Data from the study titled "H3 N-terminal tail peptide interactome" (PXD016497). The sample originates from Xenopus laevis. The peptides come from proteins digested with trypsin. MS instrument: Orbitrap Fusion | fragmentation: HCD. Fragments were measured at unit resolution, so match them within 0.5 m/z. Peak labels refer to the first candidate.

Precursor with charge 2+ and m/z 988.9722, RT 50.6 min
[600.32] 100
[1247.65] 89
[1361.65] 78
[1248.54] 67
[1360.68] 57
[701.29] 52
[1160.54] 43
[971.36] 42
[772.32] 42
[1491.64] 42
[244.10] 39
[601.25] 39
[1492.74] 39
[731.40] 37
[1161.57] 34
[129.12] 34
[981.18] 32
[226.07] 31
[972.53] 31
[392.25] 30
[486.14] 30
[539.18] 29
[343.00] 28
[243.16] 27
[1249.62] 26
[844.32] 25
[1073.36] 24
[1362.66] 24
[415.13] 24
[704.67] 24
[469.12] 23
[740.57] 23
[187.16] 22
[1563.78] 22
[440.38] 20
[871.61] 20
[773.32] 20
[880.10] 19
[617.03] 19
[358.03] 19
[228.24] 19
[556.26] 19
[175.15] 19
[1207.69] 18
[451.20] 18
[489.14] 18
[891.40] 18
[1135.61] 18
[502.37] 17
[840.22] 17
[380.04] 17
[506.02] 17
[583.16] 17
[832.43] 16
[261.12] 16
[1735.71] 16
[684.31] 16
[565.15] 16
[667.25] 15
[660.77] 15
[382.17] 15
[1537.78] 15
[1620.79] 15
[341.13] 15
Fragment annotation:
| m/z | ion |
|---|---|
| 175.15 | y1 +R |
| 600.32 | y5 |
| 701.29 | y6 +T |
| 772.32 | y7 +A |
| 871.61 | y8 +V |
| 1073.36 | y10 +SD |
| 1160.54 | y11 +S |
| 1247.65 | y12 +S |
| 1360.68 | y13 +L |
| 1491.64 | y14 +M |
| 243.16 | b2 +NQ |
| 358.03 | b3 +D |
| 415.13 | b4 +G |
| 486.14 | b5 +A |
| 617.03 | b6 +M |
| 583.16 | y5-NH3 |
| 684.31 | y6-NH3 |
| 226.07 | b2-NH3 |
| 341.13 | b3-NH3 |
| 469.12 | b5-NH3 |
| 601.25 | y5 13C |
| 773.32 | y7 13C |
| 1161.57 | y11 13C |
| 1248.54 | y12 13C |
| 1492.74 | y14 13C |
Potential peptides:
1. NQDGAMLSSSDVATPSLQR (confidence 0.99)
PTMs: none
Molecular formula: C79H133N25O32S
Precursor error: +1.5 ppm
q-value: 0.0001
Stretches of unproven order: N1-Q2, S10-D11, P15-Q18